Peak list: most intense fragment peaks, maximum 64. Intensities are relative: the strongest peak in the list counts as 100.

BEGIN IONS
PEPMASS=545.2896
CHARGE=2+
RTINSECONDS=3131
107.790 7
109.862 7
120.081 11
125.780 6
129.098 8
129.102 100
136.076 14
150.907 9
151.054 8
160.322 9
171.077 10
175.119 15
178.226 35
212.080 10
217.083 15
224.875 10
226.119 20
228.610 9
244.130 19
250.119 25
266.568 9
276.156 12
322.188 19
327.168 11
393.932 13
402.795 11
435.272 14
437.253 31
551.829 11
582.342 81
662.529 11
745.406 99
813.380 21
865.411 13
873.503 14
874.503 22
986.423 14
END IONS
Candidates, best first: {"TDKYFIFR": 0.99}
PTMs: none
Precursor mass error: -0.8 ppm
Backbone bonds with an ion: 6 of 7
Protein's organism: Plasmodium berghei
Precursor neutral mass: 1088.565 Da
Residues whose order the peaks leave open: T1-D2
Peak annotations:
120.081 imm. F
136.076 imm. Y
175.119 y(1)
217.083 b(2)
244.130 int(DK)
322.188 y(2)
327.168 b(3)-H2O
435.272 y(3)
437.253 y(6)(2+)
582.342 y(4)
745.406 y(5)
873.503 y(6)

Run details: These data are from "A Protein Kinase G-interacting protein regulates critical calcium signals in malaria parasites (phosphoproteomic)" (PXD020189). The sample was prepared from Plasmodium berghei ANKA. Sample details: strain: ANKA. Digestion: trypsin. The instrument in this experiment was Orbitrap Fusion Lumos.